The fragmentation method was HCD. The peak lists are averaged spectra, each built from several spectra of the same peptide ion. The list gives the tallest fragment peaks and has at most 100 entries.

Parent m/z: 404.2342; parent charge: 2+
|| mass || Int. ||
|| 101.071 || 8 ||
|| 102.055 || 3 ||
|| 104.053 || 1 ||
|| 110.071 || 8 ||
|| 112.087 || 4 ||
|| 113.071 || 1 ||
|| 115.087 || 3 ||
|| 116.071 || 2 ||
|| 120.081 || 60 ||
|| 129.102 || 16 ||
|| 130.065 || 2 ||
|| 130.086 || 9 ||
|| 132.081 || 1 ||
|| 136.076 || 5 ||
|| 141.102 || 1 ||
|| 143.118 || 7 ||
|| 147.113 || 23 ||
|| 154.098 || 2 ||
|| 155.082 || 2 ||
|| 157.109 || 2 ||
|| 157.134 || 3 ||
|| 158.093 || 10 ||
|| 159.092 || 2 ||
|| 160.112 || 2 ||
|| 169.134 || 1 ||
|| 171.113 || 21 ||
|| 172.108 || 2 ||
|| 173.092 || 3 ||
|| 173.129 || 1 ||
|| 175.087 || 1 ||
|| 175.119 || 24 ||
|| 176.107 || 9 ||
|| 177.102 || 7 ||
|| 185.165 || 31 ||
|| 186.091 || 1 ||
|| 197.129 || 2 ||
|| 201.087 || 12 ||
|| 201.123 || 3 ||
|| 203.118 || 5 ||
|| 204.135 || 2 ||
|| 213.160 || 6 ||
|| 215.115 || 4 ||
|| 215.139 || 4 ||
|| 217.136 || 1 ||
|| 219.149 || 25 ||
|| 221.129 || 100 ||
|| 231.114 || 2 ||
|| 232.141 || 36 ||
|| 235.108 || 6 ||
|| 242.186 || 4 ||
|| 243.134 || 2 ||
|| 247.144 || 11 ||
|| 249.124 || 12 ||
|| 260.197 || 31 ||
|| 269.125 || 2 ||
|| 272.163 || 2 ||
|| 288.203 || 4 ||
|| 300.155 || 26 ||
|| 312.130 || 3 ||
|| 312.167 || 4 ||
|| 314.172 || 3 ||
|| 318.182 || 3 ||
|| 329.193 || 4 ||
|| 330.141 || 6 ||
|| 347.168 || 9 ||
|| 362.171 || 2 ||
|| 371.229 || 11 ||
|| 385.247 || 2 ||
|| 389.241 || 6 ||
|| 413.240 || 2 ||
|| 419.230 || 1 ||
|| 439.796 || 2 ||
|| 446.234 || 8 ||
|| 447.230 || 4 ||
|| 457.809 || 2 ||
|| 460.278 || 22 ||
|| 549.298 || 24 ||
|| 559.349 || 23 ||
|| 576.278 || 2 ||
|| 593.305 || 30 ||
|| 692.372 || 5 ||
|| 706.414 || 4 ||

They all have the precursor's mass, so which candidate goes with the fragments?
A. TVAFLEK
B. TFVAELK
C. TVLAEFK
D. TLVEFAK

Final answer: B, TFVAELK.

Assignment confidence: very high
Assigned peaks: E immonium = 102.055, F immonium = 120.081, y1-H2O = 129.102, y1-NH3 = 130.086, y1 = 147.113, a2 = 221.129, b2-H2O = 231.114, y2-H2O = 242.186, b2 = 249.124, y2 = 260.197, internal VAE = 300.155, internal AEL = 314.172, internal FVA = 318.182, y3-H2O = 371.229, y3 = 389.241, internal VAEL = 413.240, b4 = 419.230, internal FVAE = 447.230, y4 = 460.278, y5 = 559.349, y6 = 706.414